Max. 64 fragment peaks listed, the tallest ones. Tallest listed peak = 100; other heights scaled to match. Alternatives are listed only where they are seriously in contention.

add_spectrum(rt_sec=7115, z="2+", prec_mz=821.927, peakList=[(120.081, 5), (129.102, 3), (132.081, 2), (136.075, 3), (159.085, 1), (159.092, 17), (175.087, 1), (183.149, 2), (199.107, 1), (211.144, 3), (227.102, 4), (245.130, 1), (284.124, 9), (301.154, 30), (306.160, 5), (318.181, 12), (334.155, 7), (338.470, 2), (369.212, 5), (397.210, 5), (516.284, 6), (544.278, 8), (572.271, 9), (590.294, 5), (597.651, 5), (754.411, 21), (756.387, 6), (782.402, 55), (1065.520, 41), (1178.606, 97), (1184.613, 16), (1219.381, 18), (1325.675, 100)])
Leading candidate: AKGGEEPLPEGLFWL
Conf.: probable, 90%
Monoisotopic mass: 1641.8403 Da; Matched intensity: 81%; Cleavages seen: 6 of 14; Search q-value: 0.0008; Protein match: Citrate synthase, mitochondrial (Cs, Q9CZU6); Cleavage: one end was not made by the enzyme; Residues whose order the peaks leave open: A1-E6, P7-L8, P9-G11
Matched peaks: imm F 120.081; imm W 159.092; PL-CO internal 183.149; EP-CO internal 199.107; PL internal 211.144; EP internal 227.102; PEG internal 284.124; FW-CO internal 306.160; y(2) 318.181; FW internal 334.155; LPEG internal 397.210; PEGLF internal 544.278; b(6) 572.271; a(8) 754.411; b(14)^2+ 756.387; b(8) 782.402; b(11) 1065.520; b(12) 1178.606; b(13) 1325.675

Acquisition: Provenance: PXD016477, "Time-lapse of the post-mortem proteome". The biological material was derived from Mus musculus. Recorded for this sample: strain: CBB6F1; material: mandible (dentary); genotype: wild type; treatment: post-mortem at 21 °C; time: 24 h post-mortem. Digested with trypsin. MS used: Q Exactive.